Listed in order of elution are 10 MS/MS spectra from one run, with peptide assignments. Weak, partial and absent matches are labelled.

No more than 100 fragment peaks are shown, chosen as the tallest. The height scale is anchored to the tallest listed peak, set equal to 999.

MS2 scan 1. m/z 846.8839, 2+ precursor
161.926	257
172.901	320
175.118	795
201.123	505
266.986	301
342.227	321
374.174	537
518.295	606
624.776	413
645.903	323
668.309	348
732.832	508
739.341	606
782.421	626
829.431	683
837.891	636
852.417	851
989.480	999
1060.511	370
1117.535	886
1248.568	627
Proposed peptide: EVESMGAHLNAYS(+27.99)TR - 60%; alternatively EVESMGAHLNAYST(+27.99)R - 25%; alternatively something else - 15%
Species: Homo sapiens
Marked peaks (top candidate): 175.12 y1 +R, 739.34 y6, 852.42 y7 +L, 989.48 y8 +H, 1060.51 y9 +A, 1117.54 y10 +G, 1248.57 y11 +M, 668.31 y12²⁺ +S, 732.83 y13²⁺ +E, 374.17 y3-NH3, 201.12 a2, 837.89 precursor-H2O²⁺

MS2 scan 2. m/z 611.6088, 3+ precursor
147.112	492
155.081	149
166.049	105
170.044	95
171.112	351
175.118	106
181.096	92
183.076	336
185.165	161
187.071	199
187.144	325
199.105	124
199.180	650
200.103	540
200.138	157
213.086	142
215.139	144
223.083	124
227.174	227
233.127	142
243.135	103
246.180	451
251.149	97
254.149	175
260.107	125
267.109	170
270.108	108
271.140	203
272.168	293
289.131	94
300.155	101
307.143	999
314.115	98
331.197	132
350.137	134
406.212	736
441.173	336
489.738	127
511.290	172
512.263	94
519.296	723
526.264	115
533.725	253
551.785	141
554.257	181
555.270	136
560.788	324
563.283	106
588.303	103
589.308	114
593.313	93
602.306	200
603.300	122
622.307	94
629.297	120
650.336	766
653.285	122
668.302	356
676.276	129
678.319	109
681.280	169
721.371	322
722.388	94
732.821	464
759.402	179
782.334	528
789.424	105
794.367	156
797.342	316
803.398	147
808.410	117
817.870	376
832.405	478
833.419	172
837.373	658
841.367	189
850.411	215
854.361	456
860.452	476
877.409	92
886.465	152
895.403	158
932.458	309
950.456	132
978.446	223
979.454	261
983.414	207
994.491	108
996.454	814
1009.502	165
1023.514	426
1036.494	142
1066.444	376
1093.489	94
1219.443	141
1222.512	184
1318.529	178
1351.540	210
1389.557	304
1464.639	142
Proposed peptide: SSEHINEGET(+27.99)AMLVC(+57.02)K - 90%
Chemical formula: C74H121N21O29S2
Species: Homo sapiens
Marked peaks: 147.11 y1 +K, 307.14 y2 +C(+57.02), 406.21 y3 +V, 519.30 y4 +L, 650.34 y5 +M, 721.37 y6 +A, 850.41 y7 +T(+27.99), 979.45 y8 +E, 1036.49 y9 +G, 441.17 b4, 554.26 b5 +I, 668.30 b6 +N, 797.34 b7 +E, 854.36 b8 +G, 983.41 b9 +E, 289.13 y2-H2O, 832.41 y7-H2O, 526.26 a5

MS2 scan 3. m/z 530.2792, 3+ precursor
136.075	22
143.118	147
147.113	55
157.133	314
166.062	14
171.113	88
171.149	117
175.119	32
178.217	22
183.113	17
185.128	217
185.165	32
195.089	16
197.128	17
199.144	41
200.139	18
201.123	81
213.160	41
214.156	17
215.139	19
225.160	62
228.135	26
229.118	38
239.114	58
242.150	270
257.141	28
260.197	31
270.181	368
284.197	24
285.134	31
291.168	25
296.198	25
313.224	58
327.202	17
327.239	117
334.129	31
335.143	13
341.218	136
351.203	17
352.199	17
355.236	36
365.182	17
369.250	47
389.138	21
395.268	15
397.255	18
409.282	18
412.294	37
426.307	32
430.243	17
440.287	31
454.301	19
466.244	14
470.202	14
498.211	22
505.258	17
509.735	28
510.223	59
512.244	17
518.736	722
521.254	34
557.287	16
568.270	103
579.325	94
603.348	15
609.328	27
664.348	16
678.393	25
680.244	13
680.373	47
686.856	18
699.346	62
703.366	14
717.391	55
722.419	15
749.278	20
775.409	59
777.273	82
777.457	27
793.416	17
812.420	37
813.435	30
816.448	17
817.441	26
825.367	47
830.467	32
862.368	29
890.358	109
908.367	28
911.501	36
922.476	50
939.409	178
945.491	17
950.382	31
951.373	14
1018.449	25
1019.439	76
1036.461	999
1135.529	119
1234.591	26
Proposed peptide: LAGIVVPND(-18.01)GNC(+57.02)HLK - 85%; alternatively something else - 15%
Chemical formula: C69H113N21O20S
Species: Homo sapiens
Marked peaks: 147.11 y1 +K, 260.20 y2 +L, 397.26 y3 +H, 557.29 y4 +C(+57.02), 825.37 y7 +D(-18.01)GN, 939.41 y8 +N, 1036.46 y9 +P, 518.74 y9²⁺, 1135.53 y10 +V, 568.27 y10²⁺, 1234.59 y11 +V, 185.13 b2 +LA, 242.15 b3 +G, 355.24 b4 +I, 454.30 b5 +V, 1018.45 y9-H2O, 1019.44 y9-NH3, 509.74 y9-H2O²⁺, 510.22 y9-NH3²⁺, 157.13 a2, 214.16 a3, 327.24 a4, 426.31 a5, 143.12 internal-GI-CO, 171.11 internal-GI, 171.15 internal-VV-CO, 185.17 internal-IV-CO, 197.13 internal-VP, 199.14 internal-VV, 213.16 internal-IV, 270.18 internal-GIV, 296.20 internal-VVP, 341.22 internal-AGIV, 369.25 internal-GIVV, 409.28 internal-IVVP

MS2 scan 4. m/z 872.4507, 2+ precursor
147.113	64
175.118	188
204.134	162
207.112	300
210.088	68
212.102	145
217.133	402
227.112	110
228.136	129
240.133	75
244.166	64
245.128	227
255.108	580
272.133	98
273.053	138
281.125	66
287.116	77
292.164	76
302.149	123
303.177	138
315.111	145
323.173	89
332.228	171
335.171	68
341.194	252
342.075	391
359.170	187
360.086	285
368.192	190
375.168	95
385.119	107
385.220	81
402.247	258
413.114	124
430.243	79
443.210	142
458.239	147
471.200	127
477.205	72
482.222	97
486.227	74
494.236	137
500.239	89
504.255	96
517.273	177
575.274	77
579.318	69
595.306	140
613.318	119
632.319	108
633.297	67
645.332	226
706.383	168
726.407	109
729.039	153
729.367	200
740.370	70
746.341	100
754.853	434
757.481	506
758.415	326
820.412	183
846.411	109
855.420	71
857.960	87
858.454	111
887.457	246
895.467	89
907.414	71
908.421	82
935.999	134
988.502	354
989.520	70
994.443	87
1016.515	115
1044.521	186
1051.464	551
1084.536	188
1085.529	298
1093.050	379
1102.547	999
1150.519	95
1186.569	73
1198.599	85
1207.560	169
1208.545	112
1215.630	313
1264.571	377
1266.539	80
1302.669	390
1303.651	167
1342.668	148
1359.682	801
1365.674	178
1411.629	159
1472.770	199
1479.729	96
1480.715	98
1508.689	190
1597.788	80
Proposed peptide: R(+0.98)NLGSINTELQDVQR - 99%
Chemical formula: C71H122N24O27
Species: Homo sapiens
Marked peaks: 175.12 y1 +R, 303.18 y2 +Q, 402.25 y3 +V, 517.27 y4 +D, 645.33 y5 +Q, 758.42 y6 +L, 887.46 y7 +E, 988.50 y8 +T, 1102.55 y9 +N, 1215.63 y10 +I, 1302.67 y11 +S, 1359.68 y12 +G, 1472.77 y13 +L, 272.13 b2 +R(+0.98)N, 385.22 b3 +L, 1342.67 b12, 500.24 y4-NH3, 1084.54 y9-H2O, 1085.53 y9-NH3, 1198.60 y10-NH3, 255.11 b2-NH3, 368.19 b3-NH3

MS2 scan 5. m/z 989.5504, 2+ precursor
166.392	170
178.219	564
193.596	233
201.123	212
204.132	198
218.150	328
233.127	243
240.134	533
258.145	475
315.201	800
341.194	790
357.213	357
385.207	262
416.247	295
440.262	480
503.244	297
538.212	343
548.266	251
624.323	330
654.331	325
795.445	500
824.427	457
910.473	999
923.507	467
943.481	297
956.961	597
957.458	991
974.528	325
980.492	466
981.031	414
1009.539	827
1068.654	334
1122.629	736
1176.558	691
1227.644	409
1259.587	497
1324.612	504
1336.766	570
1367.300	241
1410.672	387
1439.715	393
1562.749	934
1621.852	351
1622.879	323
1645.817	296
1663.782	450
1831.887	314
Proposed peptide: EKVGDITILVN(+0.98)NAAVVHGK - 98%
Chemical formula: C87H148N24O28
Species: Homo sapiens
Marked peaks: 204.13 y2 +GK, 341.19 y3 +H, 440.26 y4 +V, 795.45 y8, 910.47 y9 +N(+0.98), 1009.54 y10 +V, 1122.63 y11 +L, 1336.77 y13 +TI, 258.15 b2 +EK, 357.21 b3 +V, 240.13 b2-H2O, 981.03 precursor-NH3²⁺, 385.21 internal-VGDI

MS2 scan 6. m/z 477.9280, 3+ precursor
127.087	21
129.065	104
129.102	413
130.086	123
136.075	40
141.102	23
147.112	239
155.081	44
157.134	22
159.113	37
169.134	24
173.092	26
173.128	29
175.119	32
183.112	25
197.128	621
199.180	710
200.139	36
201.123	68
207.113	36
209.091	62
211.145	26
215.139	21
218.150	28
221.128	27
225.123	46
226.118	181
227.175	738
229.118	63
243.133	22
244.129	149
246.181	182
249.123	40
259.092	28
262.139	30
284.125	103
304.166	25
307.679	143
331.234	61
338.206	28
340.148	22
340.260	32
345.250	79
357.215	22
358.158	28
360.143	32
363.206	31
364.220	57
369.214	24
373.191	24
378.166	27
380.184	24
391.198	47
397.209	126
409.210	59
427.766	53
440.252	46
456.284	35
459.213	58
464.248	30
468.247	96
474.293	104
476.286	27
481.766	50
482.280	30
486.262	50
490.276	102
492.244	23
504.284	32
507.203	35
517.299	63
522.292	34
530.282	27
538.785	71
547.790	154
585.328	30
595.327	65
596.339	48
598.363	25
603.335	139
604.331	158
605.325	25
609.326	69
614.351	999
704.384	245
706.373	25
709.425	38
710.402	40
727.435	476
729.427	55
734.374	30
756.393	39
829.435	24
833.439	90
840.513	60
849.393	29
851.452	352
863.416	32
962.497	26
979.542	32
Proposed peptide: (-18.01)-EILDKFTEEVVK - 70%; alternatively something else - 30%
Marked peaks: 147.11 y1 +K, 246.18 y2 +V, 345.25 y3 +V, 173.13 y3²⁺, 474.29 y4 +E, 603.34 y5 +E, 704.38 y6 +T, 851.45 y7 +F, 979.54 y8 +K, 490.28 y8²⁺, 547.79 y9²⁺ +D, 604.33 y10²⁺ +L, 225.12 b2 +(-18.01)-EI, 338.21 b3 +L, 129.10 y1-H2O, 130.09 y1-NH3, 456.28 y4-H2O, 585.33 y5-H2O, 833.44 y7-H2O, 481.77 y8-NH3²⁺, 538.79 y9-H2O²⁺, 595.33 y10-H2O²⁺, 207.11 b2-H2O, 197.13 a2, 340.15 internal-EEV-H2O, 357.22 internal-LDK, 358.16 internal-EEV, 360.14 internal-TEE, 378.17 internal-FTE, 391.20 internal-DKF, 492.24 internal-DKFT, 504.28 internal-LDKF

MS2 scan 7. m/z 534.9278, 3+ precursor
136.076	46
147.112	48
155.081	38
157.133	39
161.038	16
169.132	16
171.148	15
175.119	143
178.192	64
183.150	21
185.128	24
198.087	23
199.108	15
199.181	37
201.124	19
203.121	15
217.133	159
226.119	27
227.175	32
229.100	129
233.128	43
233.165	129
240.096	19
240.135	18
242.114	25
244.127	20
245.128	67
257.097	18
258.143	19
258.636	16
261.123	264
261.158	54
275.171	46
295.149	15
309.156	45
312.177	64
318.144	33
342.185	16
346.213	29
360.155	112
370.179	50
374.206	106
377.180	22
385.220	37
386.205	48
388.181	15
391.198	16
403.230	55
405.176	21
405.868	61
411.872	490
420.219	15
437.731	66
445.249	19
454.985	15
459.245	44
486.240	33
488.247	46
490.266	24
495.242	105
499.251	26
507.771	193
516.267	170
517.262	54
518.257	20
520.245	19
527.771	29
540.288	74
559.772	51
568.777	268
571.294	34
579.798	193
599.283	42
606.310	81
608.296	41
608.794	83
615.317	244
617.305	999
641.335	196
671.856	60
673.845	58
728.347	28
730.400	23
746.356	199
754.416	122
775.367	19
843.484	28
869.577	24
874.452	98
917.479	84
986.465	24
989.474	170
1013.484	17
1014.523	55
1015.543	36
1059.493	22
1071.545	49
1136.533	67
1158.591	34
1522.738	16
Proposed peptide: C(+39.99)ILPFDKETGFHR - 75%; alternatively something else - 25%
Marked peaks: 175.12 y1 +R, 312.18 y2 +H, 459.25 y3 +F, 516.27 y4 +G, 258.64 y4²⁺, 746.36 y6 +ET, 874.45 y7 +K, 437.73 y7²⁺, 989.47 y8 +D, 495.24 y8²⁺, 568.78 y9²⁺ +F, 411.87 y10³⁺ +P, 673.85 y11²⁺ +L, 257.10 b2 +C(+39.99)I, 370.18 b3 +L, 986.47 b8, 295.15 y2-NH3, 728.35 y6-H2O, 486.24 y8-H2O²⁺, 559.77 y9-H2O²⁺, 608.30 y10-H2O²⁺, 608.79 y10-NH3²⁺, 229.10 a2, 342.19 a3, 199.18 internal-IL-CO, 217.13 internal-PF-CO, 227.18 internal-IL, 240.14 internal-KE-H2O, 244.13 internal-DK, 245.13 internal-PF, 258.14 internal-KE, 360.16 internal-PFD, 391.20 internal-FDK, 488.25 internal-PFDK

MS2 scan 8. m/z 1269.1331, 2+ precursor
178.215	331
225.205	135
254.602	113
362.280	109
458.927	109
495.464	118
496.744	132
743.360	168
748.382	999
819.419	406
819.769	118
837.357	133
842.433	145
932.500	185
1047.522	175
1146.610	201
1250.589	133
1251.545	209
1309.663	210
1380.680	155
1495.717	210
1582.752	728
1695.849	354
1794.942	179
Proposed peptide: VQETGDIVISN(+0.98)AYVDLAPTSGTSAK - 90%
Chemical formula: C109H177N27O42
Species: Homo sapiens
Marked peaks: 748.38 y8, 819.42 y9 +A, 932.50 y10 +L, 1047.52 y11 +D, 1146.61 y12 +V, 1309.66 y13 +Y, 1380.68 y14 +A, 1495.72 y15 +N(+0.98), 1582.75 y16 +S, 1695.85 y17 +I, 1794.94 y18 +V, 743.36 b7, 842.43 b8 +V

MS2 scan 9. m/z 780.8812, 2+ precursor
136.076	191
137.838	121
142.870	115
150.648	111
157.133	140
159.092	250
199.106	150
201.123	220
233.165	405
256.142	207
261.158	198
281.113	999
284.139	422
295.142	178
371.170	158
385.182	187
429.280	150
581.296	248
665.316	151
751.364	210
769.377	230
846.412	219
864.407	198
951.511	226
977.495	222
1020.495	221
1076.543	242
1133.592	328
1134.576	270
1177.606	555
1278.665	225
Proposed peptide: FISDKDASIVGFFD - 90%
Chemical formula: C73H105N15O23
Species: Homo sapiens
Marked peaks: 281.11 y2 +FD, 261.16 b2 +FI, 864.41 b8, 977.50 b9 +I, 1076.54 b10 +V, 1133.59 b11 +G, 846.41 b8-H2O, 233.17 a2

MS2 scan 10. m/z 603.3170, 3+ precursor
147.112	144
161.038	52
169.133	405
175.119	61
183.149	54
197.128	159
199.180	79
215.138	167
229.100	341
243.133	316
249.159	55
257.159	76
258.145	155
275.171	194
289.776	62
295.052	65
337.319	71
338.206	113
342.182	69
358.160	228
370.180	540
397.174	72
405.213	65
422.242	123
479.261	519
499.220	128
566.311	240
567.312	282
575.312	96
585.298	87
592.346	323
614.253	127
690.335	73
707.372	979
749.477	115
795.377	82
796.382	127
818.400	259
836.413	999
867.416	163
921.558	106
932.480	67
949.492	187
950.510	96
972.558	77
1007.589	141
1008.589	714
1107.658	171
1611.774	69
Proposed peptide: NRWKC(+57.02)ILEDLGFQK isolated at M+1 - 99%
Chemical formula: C81H127N23O22S
Species: Homo sapiens
Marked peaks: 147.11 y1 +K, 275.17 y2 +Q, 422.24 y3 +F, 479.26 y4 +G, 592.35 y5 +L, 707.37 y6 +D, 836.41 y7 +E, 949.49 y8 +L, 257.16 y2-H2O, 258.15 y2-NH3, 405.21 y3-NH3, 575.31 y5-NH3, 818.40 y7-H2O, 932.48 y8-NH3, 567.31 b4-H2O, 215.14 internal-LE-CO, 243.13 internal-LE, 358.16 internal-LED

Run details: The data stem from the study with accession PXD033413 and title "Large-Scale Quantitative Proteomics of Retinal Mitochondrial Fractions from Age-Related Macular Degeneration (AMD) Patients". The sample was prepared from Homo sapiens. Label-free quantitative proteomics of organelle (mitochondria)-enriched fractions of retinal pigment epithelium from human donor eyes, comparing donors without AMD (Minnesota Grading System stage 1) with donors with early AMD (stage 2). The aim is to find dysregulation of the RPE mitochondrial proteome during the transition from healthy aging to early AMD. Sample details: material: retinal pigment epithelium, organelle-enriched fraction; clinical group: no AMD (Minnesota Grading System stage 1). Proteolytic enzyme: trypsin. The instrument used was Orbitrap Fusion Lumos.